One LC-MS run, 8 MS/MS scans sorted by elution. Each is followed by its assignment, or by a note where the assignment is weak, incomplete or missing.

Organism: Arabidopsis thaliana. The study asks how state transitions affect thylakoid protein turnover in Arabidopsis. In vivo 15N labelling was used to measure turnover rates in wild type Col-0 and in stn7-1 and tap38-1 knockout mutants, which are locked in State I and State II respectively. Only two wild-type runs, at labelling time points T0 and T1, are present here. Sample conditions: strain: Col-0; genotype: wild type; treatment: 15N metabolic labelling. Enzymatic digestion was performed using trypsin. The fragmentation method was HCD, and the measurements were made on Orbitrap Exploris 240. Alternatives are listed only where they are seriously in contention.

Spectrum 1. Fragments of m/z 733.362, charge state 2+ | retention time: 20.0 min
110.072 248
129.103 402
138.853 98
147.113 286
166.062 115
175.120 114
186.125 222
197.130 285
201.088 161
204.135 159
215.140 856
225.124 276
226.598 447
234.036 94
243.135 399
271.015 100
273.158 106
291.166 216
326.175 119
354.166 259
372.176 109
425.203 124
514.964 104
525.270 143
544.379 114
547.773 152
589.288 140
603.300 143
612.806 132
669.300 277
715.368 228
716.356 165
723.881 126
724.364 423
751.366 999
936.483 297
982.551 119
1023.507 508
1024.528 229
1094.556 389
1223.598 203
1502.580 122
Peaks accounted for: {"147.113": "y(1) +K", "204.135": "y(2) +G", "291.166": "y(3) +S", "525.270": "y(5) +SF", "751.366": "y(7) +PE", "936.483": "y(9) +GK", "1023.507": "y(10) +S", "1094.556": "y(11) +A", "547.773": "y(11)²⁺", "1223.598": "y(12) +E", "243.135": "b(2) +Q[Deamidated]L", "372.176": "b(3) +E", "715.368": "b(7)", "129.103": "y(1)-H2O", "186.125": "y(2)-H2O", "273.158": "y(3)-H2O", "603.300": "y(12)-H2O²⁺", "225.124": "b(2)-H2O", "354.166": "b(3)-H2O", "425.203": "b(4)-H2O", "215.140": "a(2)", "724.364": "precursor-H2O²⁺", "201.088": "EA internal"}
Top candidate: Q[Deamidated]LEASGKPESFSGK
Estimated confidence: very strong

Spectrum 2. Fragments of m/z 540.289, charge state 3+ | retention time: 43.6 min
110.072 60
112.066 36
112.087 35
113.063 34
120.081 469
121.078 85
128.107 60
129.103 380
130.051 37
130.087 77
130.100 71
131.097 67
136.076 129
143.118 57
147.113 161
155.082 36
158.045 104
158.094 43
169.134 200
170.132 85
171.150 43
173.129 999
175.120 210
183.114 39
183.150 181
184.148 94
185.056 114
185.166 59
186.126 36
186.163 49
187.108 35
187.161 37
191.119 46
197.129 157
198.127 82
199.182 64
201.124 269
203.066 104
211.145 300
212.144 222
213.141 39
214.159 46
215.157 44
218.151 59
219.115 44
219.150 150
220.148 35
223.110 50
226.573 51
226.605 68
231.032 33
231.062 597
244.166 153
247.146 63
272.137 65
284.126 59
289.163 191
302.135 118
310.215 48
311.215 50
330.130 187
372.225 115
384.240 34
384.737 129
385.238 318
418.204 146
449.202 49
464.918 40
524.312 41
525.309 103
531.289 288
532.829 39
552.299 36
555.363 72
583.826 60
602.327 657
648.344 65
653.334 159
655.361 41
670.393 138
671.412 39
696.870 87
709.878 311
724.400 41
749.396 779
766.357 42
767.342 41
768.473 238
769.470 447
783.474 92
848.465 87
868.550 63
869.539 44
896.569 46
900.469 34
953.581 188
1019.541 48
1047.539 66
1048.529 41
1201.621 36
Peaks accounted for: {"147.113": "y(1) +K", "218.151": "y(2) +A", "372.225": "y(4) +PG", "653.334": "y(11)²⁺", "709.878": "y(12)²⁺ +I", "201.124": "b(2) +TV", "129.103": "y(1)-H2O", "130.087": "y(1)-NH3", "183.114": "b(2)-H2O", "173.129": "a(2)", "112.087": "immonium R-NH3", "120.081": "immonium F"}
Top candidate: TVISDRPLW[Dioxidation]FPGAK
Estimated confidence: very weak

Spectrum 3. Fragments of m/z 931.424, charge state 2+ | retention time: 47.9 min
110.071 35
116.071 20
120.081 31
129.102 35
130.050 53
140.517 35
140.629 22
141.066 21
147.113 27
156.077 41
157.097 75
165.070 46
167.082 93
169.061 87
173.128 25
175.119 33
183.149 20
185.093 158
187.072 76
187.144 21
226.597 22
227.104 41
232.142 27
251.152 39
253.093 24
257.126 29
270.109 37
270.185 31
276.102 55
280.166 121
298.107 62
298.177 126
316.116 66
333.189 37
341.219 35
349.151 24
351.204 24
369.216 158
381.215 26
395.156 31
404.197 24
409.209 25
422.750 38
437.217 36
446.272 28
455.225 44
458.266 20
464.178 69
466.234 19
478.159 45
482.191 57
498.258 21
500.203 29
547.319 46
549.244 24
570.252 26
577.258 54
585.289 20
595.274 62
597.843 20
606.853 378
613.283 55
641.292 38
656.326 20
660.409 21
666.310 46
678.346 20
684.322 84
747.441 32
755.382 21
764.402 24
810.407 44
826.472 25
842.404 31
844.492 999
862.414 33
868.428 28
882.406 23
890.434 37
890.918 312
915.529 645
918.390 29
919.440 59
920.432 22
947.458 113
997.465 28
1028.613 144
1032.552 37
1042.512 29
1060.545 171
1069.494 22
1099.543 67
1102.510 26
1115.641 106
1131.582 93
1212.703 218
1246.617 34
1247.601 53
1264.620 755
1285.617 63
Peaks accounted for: {"156.077": "y(1) +H", "257.126": "y(2) +T", "755.382": "y(7)", "842.404": "y(8) +S", "1042.512": "y(10) +SI", "1099.543": "y(11) +G", "1285.617": "y(12) +W", "276.102": "b(2) +M[Oxidation]Q", "478.159": "b(4) +SD", "684.322": "y(13)-NH3²⁺", "110.071": "immonium H"}
Top candidate: M[Oxidation]QSDVWGSISDQGVVTH
Estimated confidence: weak

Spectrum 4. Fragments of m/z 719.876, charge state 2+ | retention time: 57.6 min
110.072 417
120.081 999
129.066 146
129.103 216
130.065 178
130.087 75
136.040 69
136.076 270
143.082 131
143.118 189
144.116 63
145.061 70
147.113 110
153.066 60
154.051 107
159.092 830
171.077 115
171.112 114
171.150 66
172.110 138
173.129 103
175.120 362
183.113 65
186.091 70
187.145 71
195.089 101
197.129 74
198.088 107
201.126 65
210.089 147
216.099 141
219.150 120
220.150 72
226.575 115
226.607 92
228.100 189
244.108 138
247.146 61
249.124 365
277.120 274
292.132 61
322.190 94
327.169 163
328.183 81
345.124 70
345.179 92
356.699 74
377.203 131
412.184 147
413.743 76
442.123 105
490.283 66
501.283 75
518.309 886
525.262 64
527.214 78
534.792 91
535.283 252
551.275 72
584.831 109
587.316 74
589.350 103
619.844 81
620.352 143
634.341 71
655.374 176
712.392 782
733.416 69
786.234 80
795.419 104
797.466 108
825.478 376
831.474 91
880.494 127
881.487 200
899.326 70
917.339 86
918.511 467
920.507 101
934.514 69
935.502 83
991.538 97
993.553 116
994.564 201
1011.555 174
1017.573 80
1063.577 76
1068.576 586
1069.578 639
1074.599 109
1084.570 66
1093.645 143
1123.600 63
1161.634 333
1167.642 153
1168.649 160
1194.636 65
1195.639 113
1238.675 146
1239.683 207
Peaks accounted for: {"175.120": "y(1) +R", "377.203": "y(3) +AM", "490.283": "y(4) +I", "589.350": "y(5) +V", "831.474": "y(7) +LE", "918.511": "y(8) +S", "1017.573": "y(9) +V", "1074.599": "y(10) +G", "1161.634": "y(11) +S", "277.120": "b(2) +FE", "249.124": "a(2)", "120.081": "immonium F"}
Top candidate: FESGVSLEVIAMR selected as M+1
Estimated confidence: very strong

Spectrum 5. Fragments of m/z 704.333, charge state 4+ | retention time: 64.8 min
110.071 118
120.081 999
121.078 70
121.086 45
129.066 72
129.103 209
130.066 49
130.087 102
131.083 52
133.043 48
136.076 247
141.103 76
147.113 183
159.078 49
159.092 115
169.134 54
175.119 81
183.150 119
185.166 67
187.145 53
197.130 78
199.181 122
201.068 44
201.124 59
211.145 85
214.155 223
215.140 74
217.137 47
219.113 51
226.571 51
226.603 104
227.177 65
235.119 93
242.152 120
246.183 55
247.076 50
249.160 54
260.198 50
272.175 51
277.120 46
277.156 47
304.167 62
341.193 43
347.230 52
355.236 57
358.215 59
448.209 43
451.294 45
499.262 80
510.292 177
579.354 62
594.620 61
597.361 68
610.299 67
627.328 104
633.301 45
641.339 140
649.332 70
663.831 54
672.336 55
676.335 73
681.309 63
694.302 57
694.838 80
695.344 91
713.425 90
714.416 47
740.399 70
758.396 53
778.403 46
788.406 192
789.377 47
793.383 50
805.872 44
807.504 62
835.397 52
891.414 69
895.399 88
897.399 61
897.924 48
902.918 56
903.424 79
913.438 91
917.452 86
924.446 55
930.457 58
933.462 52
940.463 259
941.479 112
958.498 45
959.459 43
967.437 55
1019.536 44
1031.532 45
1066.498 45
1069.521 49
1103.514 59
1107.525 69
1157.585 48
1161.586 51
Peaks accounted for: {"147.113": "y(1) +K", "246.183": "y(2) +V", "347.230": "y(3) +T", "510.292": "y(4) +Y", "641.339": "y(5) +M", "788.406": "y(6) +F", "917.452": "y(7) +E", "1103.514": "y(9) +DA", "902.918": "y(15)²⁺", "959.459": "y(16)²⁺ +L", "1066.498": "y(18)²⁺ +VD", "247.076": "b(2) +MD", "681.309": "b(6)", "895.399": "b(8) +VD", "448.209": "b(8)²⁺", "805.872": "b(14)²⁺", "129.103": "y(1)-H2O", "130.087": "y(1)-NH3", "649.332": "PHSLVD internal", "110.071": "immonium H", "120.081": "immonium F", "136.076": "immonium Y", "121.086": "immonium F isotope", "903.424": "y(15)²⁺ isotope"}
Top candidate: MDPHSLVDLTEDKEVDAEFMYTVK selected as M+2
Estimated confidence: very strong

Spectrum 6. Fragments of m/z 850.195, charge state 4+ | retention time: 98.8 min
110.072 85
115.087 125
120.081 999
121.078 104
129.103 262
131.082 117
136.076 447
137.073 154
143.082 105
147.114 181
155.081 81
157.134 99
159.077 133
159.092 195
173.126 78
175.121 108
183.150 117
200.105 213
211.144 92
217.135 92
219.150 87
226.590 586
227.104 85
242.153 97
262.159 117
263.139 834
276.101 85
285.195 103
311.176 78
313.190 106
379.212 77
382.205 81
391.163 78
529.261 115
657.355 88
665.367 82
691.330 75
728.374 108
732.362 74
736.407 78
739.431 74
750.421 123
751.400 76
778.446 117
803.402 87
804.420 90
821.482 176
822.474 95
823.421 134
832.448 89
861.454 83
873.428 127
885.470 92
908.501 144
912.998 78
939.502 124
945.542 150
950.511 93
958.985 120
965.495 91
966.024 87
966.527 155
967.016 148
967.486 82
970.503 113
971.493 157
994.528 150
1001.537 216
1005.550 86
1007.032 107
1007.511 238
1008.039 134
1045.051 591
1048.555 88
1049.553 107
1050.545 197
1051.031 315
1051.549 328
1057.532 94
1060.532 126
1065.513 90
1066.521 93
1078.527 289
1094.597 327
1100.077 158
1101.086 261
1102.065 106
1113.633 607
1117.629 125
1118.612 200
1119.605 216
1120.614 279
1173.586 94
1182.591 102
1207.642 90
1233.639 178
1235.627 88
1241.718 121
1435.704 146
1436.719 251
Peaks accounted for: {"147.114": "y(1) +K", "945.542": "y(9)", "1113.633": "y(11) +PA", "1241.718": "y(12) +K", "908.501": "y(17)²⁺", "966.024": "y(18)²⁺ +D", "1001.537": "y(19)²⁺ +A", "1045.051": "y(20)²⁺ +S", "1094.597": "y(21)²⁺ +V", "143.082": "b(2) +AA", "200.105": "b(3) +G", "313.190": "b(4) +L", "129.103": "y(1)-H2O", "1235.627": "y(24)-NH3²⁺", "382.205": "b(5)-H2O", "115.087": "a(2)", "285.195": "a(4)", "242.153": "AGL internal", "391.163": "FEN internal", "120.081": "immonium F", "966.527": "y(18)²⁺ isotope"}
Top candidate: AAGLSLTM[Oxidation]FDAIVSADAFENLKPAPDIFLAAAK selected as M+3
Estimated confidence: strong

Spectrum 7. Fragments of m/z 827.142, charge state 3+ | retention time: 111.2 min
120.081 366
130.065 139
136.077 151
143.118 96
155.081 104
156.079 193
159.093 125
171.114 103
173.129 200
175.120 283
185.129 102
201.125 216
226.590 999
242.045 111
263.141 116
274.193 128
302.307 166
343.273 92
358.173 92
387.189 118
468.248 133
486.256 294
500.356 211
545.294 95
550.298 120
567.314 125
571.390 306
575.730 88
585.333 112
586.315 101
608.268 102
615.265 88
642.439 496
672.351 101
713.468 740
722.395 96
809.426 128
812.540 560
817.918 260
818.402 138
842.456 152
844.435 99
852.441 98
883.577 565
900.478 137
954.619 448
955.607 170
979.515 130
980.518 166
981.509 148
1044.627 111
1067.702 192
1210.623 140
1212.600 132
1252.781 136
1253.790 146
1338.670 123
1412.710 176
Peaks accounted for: {"175.120": "y(1) +R", "500.356": "y(4) +LLV", "571.390": "y(5) +A", "642.439": "y(6) +A", "713.468": "y(7) +A", "812.540": "y(8) +V", "883.577": "y(9) +A", "954.619": "y(10) +A", "1067.702": "y(11) +L", "1252.781": "y(14) +GGA", "201.125": "b(2) +SL", "387.189": "b(4) +AD", "486.256": "b(5) +V", "585.333": "b(6) +V", "672.351": "b(7) +S", "842.456": "b(9) +GI", "1412.710": "b(17)", "468.248": "b(5)-H2O", "567.314": "b(6)-H2O", "173.129": "a(2)", "143.118": "GI-CO internal", "171.114": "GI internal", "185.129": "LA internal", "1253.790": "y(14) isotope"}
Top candidate: SLADVVSGIGGN[Deamidated]GVGGALAAVAAALLVR
Estimated confidence: moderate
Other contenders: SLADVVSGIGGNGVGGALAAVAAALLVR selected as M+1 (very weak)

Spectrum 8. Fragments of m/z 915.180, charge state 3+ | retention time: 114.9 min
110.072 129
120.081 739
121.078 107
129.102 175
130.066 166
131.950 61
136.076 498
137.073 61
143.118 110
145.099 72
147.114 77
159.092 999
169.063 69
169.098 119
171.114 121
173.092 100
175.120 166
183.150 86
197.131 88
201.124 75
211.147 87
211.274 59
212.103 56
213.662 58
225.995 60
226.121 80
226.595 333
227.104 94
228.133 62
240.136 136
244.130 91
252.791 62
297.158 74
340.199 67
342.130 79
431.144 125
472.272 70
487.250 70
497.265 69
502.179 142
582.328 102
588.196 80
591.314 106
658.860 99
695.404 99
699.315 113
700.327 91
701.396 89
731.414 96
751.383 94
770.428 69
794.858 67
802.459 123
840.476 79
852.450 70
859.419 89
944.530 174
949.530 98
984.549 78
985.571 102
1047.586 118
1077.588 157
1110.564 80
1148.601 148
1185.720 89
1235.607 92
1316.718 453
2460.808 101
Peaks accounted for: {"175.120": "y(1) +R", "802.459": "y(8)", "949.530": "y(9) +F", "1077.588": "y(11) +GA", "1316.718": "y(14) +PAA", "658.860": "y(14)²⁺", "173.092": "b(2) +TA", "244.130": "b(3) +A", "487.250": "b(6) +ATA", "226.121": "b(3)-H2O", "297.158": "b(4)-H2O", "582.328": "b(7)-H2O", "695.404": "b(8)-H2O", "145.099": "a(2)", "240.136": "PAA internal", "120.081": "immonium F", "159.092": "immonium W"}
Top candidate: TAAATALLLSDVIWPAAGAFAAMALLGR selected as M+1
Estimated confidence: strong